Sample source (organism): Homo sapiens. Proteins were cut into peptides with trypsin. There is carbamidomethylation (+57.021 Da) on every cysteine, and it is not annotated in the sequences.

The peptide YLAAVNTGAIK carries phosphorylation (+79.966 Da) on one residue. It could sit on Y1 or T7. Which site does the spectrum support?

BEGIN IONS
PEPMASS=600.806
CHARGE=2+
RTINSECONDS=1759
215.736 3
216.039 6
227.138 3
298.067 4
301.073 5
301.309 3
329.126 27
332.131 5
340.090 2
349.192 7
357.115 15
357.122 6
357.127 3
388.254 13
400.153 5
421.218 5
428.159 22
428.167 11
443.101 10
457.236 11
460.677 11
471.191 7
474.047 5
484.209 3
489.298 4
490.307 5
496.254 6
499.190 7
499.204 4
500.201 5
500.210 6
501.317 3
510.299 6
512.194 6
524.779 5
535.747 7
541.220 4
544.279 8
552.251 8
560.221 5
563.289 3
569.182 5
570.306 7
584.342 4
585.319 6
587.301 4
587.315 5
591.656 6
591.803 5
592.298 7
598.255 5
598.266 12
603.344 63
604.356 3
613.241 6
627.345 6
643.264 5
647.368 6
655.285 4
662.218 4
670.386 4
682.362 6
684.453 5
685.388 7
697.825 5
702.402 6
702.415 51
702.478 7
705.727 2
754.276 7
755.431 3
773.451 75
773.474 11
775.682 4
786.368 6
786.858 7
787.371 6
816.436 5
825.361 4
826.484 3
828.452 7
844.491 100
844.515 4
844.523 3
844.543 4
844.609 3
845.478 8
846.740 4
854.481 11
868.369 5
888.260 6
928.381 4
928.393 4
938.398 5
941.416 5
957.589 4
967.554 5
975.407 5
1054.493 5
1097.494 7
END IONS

It sits on Y1: Y[Phospho]LAAVNTGAIK. Fits Y1, not T7: y6 at 603.344, y8 at 773.451 and y9 at 844.491.

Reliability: confident, 99%
Annotated peaks:
ion	m/z
a1	216.04
a2	329.13
b2	357.12
y4	388.25
b3	428.16
y5	489.30
b4	499.19
precursor-H2O^2	591.80
precursor-NH3^2	592.30
b5	598.27
y6	603.34
y7-NH3	685.39
y7	702.42
y8-H2O	755.43
y8	773.45
y9-H2O	826.48
y9	844.49
b9	941.42
y10	957.59
b10	1054.49